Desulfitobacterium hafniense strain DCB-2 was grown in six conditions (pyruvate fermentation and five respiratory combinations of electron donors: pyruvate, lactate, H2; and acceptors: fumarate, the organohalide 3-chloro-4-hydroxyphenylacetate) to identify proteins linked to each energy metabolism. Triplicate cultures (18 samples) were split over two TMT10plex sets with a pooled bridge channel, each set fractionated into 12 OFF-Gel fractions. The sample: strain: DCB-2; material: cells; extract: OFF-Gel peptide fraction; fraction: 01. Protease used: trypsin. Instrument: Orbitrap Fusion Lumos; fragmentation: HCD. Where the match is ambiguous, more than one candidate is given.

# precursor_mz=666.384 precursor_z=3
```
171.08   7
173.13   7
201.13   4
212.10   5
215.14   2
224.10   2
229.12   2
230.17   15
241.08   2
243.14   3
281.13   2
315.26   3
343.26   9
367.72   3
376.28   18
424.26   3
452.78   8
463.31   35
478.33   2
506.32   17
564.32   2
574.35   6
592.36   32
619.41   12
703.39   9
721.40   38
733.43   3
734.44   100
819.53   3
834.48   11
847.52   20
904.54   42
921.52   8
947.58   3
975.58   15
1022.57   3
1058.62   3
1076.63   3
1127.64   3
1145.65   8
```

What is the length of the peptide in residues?
It has 14 residues.

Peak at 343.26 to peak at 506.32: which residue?
Peak-to-peak difference 163.06; matches tyrosine (Y), residue mass 163.06.

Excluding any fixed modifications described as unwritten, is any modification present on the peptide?
Yes, this peptide has a TMT 6/10/11-plex tag on the N-terminus and a TMT 6/10/11-plex tag on K14.

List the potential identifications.
[TMT6plex]-LYIDIGATSLEESK[TMT6plex]
Conf.: 99%

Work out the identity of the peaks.
173.13 [internal-SL-CO], 201.13 [internal-SL], 215.14 [internal-LE-CO], 229.12 [internal-ID], 230.17 [whole tag], 243.14 [internal-LE], 315.26 [a1], 343.26 [b1], 376.28 [y1], 463.31 [y2], 478.33 [a2], 506.32 [b2], 574.35 [y3-H2O], 592.36 [y3], 619.41 [b3], 703.39 [y4-H2O], 721.40 [y4], 734.44 [b4], 819.53 [a5], 834.48 [y5], 847.52 [b5], 904.54 [b6], 921.52 [y6], 947.58 [a7], 975.58 [b7], 1022.57 [y7], 1058.62 [b8-H2O], 1076.63 [b8], 1145.65 [b9-H2O]

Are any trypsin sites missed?
No missed cleavages.

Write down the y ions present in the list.
y1, y2, y3, y4, y5, y6 and y7.

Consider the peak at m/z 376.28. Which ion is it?
That peak, m/z 376.28, is y1: the last residue (K), charge 1+.

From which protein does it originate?
Peptidase M42 family protein (Dhaf_2766, B8FX71), residues 129 to 142.